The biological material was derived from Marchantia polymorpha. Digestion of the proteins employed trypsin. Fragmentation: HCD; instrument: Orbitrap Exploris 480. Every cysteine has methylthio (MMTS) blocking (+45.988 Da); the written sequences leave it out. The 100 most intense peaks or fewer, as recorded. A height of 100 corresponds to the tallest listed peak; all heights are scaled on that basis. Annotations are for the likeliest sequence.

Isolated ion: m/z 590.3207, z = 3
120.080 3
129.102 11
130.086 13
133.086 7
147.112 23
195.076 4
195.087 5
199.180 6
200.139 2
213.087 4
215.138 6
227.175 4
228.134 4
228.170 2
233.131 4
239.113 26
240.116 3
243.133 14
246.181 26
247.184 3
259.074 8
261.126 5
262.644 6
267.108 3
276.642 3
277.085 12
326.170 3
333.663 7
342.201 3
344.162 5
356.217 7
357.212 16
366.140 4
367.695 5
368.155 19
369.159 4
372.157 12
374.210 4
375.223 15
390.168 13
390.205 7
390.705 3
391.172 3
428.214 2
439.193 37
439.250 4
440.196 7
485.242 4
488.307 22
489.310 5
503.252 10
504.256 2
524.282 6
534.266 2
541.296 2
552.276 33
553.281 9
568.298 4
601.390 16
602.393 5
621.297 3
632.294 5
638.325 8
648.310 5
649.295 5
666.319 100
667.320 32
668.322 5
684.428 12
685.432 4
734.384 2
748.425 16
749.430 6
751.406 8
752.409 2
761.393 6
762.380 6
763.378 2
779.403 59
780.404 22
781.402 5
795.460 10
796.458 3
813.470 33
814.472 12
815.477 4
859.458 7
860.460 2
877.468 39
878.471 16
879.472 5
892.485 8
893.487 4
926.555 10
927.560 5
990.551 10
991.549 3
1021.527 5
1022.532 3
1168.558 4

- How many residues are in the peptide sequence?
  15 residues long.

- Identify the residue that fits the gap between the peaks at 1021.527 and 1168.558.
  They sit 147.031 apart, and that matches methionine (M) with oxidation (residue mass 147.035).

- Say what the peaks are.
  147.11 is y_1+ +K, 246.18 is y_2+ +V, 375.22 is y_3+ +E, 488.31 is y_4+ +L, 601.39 is y_5+ +I, 748.43 is y_6+ +M[Oxidation], 877.47 is y_7+ +E, 990.55 is y_8+ +L, 239.11 is b_2+ +TH, 368.16 is b_3+ +E, 439.19 is b_4+ +A, 552.28 is b_5+ +I, 276.64 is b_5++, 666.32 is b_6+ +N, 333.66 is b_6++, 779.40 is b_7+ +L, 390.21 is b_7++, 892.49 is b_8+ +L, 1021.53 is b_9+ +E, 1168.56 is b_10+ +M[Oxidation], 129.10 is y_1-H2O+, 130.09 is y_1-NH3+, 228.17 is y_2-H2O+, 357.21 is y_3-H2O+, 684.43 is y_6-CH4SO+, 813.47 is y_7-CH4SO+, 859.46 is y_7-H2O+, 926.56 is y_8-CH4SO+, 534.27 is b_5-H2O+, 648.31 is b_6-H2O+, 649.30 is b_6-NH3+, 761.39 is b_7-H2O+, 524.28 is a_5+, 638.33 is a_6+, 751.41 is a_7+, 199.18 is int(LL-CO), 200.14 is int(IN-CO), 215.14 is int(LE-CO), 227.18 is int(LL), 228.13 is int(IN), 233.13 is int(M[Oxidation]I-CO), 243.13 is int(LE), 259.07 is int(EM[Oxidation]-H2O), 261.13 is int(M[Oxidation]I), 267.11 is int(HE), 277.09 is int(EM[Oxidation]), 342.20 is int(LEV), 356.22 is int(LLE), 372.16 is int(LEM[Oxidation]-H2O), 374.21 is int(M[Oxidation]IL), 390.17 is int(LEM[Oxidation]), 428.21 is int(EAIN), 503.25 is int(LLEM[Oxidation]), 240.12 is b_2+ isotope, 247.18 is y_2+ isotope, 369.16 is b_3+ isotope, 390.71 is b_7++ isotope, 391.17 is int(LEM[Oxidation]) isotope, 440.20 is b_4+ isotope, 489.31 is y_4+ isotope, 504.26 is int(LLEM[Oxidation]) isotope, 553.28 is b_5+ isotope, 602.39 is y_5+ isotope, 667.32 is b_6+ isotope, 668.32 is b_6+ 2nd isotope, 685.43 is y_6-CH4SO+ isotope, 749.43 is y_6+ isotope, 752.41 is a_7+ isotope, 780.40 is b_7+ isotope, 781.40 is b_7+ 2nd isotope, 814.47 is y_7-CH4SO+ isotope, 815.48 is y_7-CH4SO+ 2nd isotope, 860.46 is y_7-H2O+ isotope, 878.47 is y_7+ isotope, 879.47 is y_7+ 2nd isotope, 893.49 is b_8+ isotope, 927.56 is y_8-CH4SO+ isotope, 991.55 is y_8+ isotope, 1022.53 is b_9+ isotope

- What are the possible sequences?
  THEAINLLEM[Oxidation]ILEVK (firm)